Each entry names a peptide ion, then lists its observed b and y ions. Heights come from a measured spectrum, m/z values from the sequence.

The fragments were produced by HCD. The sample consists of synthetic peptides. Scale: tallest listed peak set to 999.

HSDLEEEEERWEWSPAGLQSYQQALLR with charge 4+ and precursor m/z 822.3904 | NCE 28
175.119 (322) y1
225.098 (168) b2
288.203 (294) y2
340.125 (65) b3
401.287 (174) y3
446.256 (26) y7^2
453.209 (50) b4
472.324 (317) y4
582.252 (99) b5
600.383 (429) y5
627.765 (34) b10^2
711.294 (42) b6
720.805 (28) b11^2
722.899 (47) y13^2
728.441 (633) y6
785.326 (414) b12^2
799.352 (80) b20^3
840.337 (58) b7
878.366 (279) b13^2
891.505 (436) y7
921.882 (860) b14^2
945.451 (24) y23^3
962.758 (43) b24^3
969.380 (28) b8
970.408 (108) b15^2
978.537 (999) y8
1005.927 (283) b16^2
1034.438 (977) b17^2
1090.980 (310) b18^2
1106.595 (454) y9
1155.009 (139) b19^2
1198.525 (64) b20^2
1219.679 (44) y10
1276.701 (60) y11
1440.603 (24) b11
1569.645 (33) b12
1842.757 (32) b14

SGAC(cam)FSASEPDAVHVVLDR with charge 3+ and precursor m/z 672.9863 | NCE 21
145.061 (35) b2
175.119 (37) y1
216.098 (77) b3
369.716 (25) y6^2
376.129 (244) b4
403.230 (15) y3
454.769 (22) y8^2
502.298 (27) y4
523.197 (191) b5
560.809 (260) y10^2
610.229 (64) b6
625.330 (134) y11^2
668.846 (483) y12^2
681.266 (65) b7
704.365 (396) y13^2
738.426 (45) y6
747.881 (999) y14^2
758.330 (15) b15^2
821.415 (583) y15^2
897.341 (13) b9
901.431 (145) y16^2
936.949 (14) y17^2
1120.611 (52) y10

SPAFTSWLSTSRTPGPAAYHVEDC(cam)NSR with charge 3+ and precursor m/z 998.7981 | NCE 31
175.119 (163) y1
185.092 (484) b2
256.129 (870) b3
403.198 (307) b4
504.245 (176) b5
508.714 (257) y8^2
536.225 (515) y4
590.246 (96) y9^2
591.277 (110) b6
651.252 (112) y5
709.810 (72) y12^2
780.294 (279) y6
786.847 (195) y14^2
879.362 (300) y7
890.441 (114) b8
915.421 (65) y16^2
958.937 (185) y17^2
977.473 (101) b9
989.987 (143) b19^2
1009.461 (197) y18^2
1016.421 (278) y8
1052.977 (821) y19^2
1058.516 (126) b20^2
1109.519 (751) y20^2
1179.485 (138) y9
1202.559 (644) y21^2
1246.075 (800) y22^2
1250.522 (81) y10
1296.598 (999) y23^2
1370.133 (406) y24^2
1405.651 (309) y25^2
1572.686 (85) y14
1576.775 (85) b15

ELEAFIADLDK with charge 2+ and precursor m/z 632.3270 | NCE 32
147.113 (117) y1
243.134 (366) b2
262.140 (271) y2
337.690 (8) y6^2
372.177 (143) b3
375.224 (327) y3
411.224 (21) y7^2
443.214 (72) b4
490.251 (351) y4
561.288 (999) y5
590.282 (22) b5
674.372 (868) y6
703.366 (7) b6
821.440 (769) y7
892.477 (623) y8
1021.520 (521) y9
1134.604 (14) y10